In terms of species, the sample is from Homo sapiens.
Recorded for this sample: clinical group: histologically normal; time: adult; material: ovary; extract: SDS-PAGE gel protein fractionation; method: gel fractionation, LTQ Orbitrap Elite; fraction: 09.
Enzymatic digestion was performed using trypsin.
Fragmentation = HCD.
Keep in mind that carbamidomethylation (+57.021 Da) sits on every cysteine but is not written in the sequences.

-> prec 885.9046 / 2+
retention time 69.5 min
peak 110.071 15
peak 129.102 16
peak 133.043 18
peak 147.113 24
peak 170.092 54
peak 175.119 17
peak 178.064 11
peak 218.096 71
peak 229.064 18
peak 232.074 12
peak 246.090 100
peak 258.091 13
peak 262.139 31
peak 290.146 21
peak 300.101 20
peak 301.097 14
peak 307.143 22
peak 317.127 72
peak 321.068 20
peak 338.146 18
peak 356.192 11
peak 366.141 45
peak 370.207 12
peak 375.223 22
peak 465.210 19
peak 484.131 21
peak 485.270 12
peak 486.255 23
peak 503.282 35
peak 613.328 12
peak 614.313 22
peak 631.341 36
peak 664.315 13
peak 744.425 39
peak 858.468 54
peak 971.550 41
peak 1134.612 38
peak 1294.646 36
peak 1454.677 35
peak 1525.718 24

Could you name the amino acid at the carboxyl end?
K, lysine.

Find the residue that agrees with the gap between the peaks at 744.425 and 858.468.
With a residue mass of 114.043, asparagine (N) matches the gap of 114.043.

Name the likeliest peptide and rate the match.
NMACCYLNLQQLDK
Conf.: 99%
Alternatives: none close

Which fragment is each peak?
147.113 [y1], 262.139 [y2], 375.223 [y3], 503.282 [y4], 631.341 [y5], 744.425 [y6], 858.468 [y7], 971.550 [y8], 1134.612 [y9], 1294.646 [y10], 1454.677 [y11], 1525.718 [y12], 246.090 [b2], 317.127 [b3], 129.102 [y1-H2O], 485.270 [y4-H2O], 486.255 [y4-NH3], 613.328 [y5-H2O], 614.313 [y5-NH3], 229.064 [b2-NH3], 300.101 [b3-NH3], 218.096 [a2], 232.074 [int. AC], 321.068 [int. CC], 356.192 [int. NLQ], 370.207 [int. LQQ], 484.131 [int. CCY], 133.043 [C(cam) immonium]

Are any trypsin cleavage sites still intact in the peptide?
None present.

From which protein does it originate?
Testis-expressed protein 11 (TEX11, Q8IYF3), residues 462 to 475.

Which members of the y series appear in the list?
y1, y2, y3, y4, y5, y6, y7, y8, y9, y10, y11 and y12.